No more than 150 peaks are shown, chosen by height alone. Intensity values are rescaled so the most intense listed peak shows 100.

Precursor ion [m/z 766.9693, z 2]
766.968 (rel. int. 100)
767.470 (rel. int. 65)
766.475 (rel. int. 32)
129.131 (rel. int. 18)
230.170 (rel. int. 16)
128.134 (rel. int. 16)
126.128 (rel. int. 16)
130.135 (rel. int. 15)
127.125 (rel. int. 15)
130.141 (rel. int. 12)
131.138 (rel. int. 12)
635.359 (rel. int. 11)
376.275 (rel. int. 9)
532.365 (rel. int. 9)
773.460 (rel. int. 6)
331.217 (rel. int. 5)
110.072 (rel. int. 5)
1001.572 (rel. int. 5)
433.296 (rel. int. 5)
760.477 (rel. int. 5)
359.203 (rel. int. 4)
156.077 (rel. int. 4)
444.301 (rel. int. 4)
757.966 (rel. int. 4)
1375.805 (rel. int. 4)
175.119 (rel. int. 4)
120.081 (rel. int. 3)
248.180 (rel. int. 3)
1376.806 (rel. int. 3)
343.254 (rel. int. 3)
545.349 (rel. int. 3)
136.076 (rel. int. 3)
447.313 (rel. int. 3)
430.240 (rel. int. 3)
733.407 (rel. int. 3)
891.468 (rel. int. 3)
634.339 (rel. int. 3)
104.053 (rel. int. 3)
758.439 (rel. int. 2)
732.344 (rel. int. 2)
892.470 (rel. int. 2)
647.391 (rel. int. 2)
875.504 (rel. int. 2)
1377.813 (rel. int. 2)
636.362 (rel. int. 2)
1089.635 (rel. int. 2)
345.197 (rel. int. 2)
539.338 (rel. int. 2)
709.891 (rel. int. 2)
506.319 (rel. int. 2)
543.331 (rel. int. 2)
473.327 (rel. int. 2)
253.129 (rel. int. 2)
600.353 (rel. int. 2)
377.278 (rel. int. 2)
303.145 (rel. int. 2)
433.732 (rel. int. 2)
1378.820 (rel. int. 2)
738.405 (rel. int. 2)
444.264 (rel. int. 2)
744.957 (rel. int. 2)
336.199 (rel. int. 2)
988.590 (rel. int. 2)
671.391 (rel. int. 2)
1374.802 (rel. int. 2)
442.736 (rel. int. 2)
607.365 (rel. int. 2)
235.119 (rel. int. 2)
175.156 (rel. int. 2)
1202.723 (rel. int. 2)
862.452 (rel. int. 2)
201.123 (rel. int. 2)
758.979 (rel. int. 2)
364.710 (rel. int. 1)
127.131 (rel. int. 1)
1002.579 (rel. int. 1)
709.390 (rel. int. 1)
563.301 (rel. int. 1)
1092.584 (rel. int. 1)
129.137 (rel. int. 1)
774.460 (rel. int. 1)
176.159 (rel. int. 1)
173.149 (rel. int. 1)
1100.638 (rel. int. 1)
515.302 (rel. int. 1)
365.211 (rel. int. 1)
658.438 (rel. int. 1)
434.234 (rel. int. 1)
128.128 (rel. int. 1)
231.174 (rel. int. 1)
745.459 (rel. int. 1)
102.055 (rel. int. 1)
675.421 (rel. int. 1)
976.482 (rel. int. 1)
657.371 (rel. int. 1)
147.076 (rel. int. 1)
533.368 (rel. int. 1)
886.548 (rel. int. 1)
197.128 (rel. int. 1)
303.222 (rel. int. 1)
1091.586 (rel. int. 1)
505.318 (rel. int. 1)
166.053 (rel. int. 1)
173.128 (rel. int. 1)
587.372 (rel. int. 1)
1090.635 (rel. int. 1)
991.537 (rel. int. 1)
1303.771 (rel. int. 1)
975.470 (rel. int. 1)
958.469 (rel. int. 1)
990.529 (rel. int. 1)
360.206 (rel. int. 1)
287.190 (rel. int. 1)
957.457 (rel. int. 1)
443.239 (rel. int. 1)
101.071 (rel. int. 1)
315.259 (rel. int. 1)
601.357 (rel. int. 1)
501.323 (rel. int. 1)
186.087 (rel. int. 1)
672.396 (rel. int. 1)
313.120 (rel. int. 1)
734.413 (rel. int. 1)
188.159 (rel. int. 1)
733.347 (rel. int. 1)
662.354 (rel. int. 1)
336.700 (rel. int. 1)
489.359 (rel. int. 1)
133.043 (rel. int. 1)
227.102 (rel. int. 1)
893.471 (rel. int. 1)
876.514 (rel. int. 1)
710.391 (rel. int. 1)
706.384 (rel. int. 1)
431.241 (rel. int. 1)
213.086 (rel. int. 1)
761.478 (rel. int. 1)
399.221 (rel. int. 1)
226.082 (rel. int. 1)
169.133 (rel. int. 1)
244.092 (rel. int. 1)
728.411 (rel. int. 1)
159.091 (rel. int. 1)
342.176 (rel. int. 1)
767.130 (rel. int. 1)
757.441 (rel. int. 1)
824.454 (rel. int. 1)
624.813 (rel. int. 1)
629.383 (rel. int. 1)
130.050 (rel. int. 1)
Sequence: [TMT6plex]-TLTLDLDVGK[TMT6plex]
Estimated probability: 99%
Close rivals: none found
Modifications: a TMT 6/10/11-plex tag on the N-terminus and a TMT 6/10/11-plex tag on K10 | Formula: C63[13C]8H123N13[15N]2O21 | Calculated monoisotopic mass: 1531.9227 Da | Mass error: +0.9 ppm | Bond coverage: 9 of 9 | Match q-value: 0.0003 | Protein match: Glycoside hydrolase (DQK91_09300, A0A6P1ZKJ4) | Measured neutral mass: 1531.924 Da | Termini: one end was not made by the enzyme | Residues whose order the peaks leave open: none
Fragment matches: tag reporter = 126.13 | tag reporter = 127.13 | tag reporter = 127.13 | tag reporter = 128.13 | tag reporter = 128.13 | tag reporter = 129.13 | tag reporter = 129.14 | tag reporter = 130.14 | tag reporter = 130.14 | tag reporter = 131.14 | whole tag = 230.17 | whole tag 13C = 231.17 | a1 = 303.22 | b1 = 331.22 | y1 = 376.28 | y1 13C = 377.28 | y2 = 433.30 | b2 = 444.30 | y3 = 532.37 | y3 13C = 533.37 | b3 = 545.35 | y4-H2O = 629.38 | y4 = 647.39 | b4 = 658.44 | prec-H2O^2+ = 757.97 | y5 = 760.48 | y5 13C = 761.48 | prec^2+ = 766.97 | prec^2+ 13C = 767.47 | b5 = 773.46 | b5 13C = 774.46 | y6 = 875.50 | y6 13C = 876.51 | b6 = 886.55 | y7 = 988.59 | b7 = 1001.57 | b7 13C = 1002.58 | y8 = 1089.64 | y8 13C = 1090.64 | b8 = 1100.64 | y9 = 1202.72

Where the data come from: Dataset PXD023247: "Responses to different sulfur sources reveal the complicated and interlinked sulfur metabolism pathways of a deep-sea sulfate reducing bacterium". The analysed material came from Oceanidesulfovibrio marinus. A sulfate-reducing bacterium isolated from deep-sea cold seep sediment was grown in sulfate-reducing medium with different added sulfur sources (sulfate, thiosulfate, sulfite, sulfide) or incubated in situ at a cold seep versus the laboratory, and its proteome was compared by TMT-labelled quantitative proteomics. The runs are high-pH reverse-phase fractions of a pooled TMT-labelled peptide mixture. Conditions of this sample: run type: fraction series; strain: CS1; material: cells. Protease: trypsin. Run on Q Exactive Plus, fragmented with HCD.